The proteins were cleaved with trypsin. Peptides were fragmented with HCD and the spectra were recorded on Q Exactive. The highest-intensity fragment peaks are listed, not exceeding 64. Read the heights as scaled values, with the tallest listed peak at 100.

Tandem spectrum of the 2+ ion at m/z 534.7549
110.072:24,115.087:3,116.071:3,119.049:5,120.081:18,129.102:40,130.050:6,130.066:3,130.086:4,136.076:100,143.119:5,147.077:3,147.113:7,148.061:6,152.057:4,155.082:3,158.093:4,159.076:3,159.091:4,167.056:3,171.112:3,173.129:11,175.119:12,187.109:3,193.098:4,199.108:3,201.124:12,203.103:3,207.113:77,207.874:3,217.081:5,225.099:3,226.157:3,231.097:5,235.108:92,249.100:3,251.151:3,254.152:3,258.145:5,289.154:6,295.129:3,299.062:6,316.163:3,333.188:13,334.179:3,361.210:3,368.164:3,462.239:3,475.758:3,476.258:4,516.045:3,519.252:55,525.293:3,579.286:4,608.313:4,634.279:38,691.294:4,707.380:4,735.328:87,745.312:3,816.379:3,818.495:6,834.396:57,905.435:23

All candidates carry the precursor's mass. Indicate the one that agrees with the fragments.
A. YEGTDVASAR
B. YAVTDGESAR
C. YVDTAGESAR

Answer: B
Matched fragment ions of the b and y series: 3 for A, 10 for B and 5 for C.

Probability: 99%
Peak annotations: 175.119 y(1), 333.188 y(3), 519.252 y(5), 634.279 y(6), 735.328 y(7), 368.164 y(7) 2+, 834.396 y(8), 905.435 y(9), 235.108 b(2), 334.179 b(3), 158.093 y(1)-NH3, 816.379 y(8)-H2O, 316.163 b(3)-H2O, 207.113 a(2), 143.119 int(AV-CO), 159.076 int(SA), 171.112 int(AV), 173.129 int(VT-CO), 201.124 int(VT), 217.081 int(TD), 136.076 Imm-Y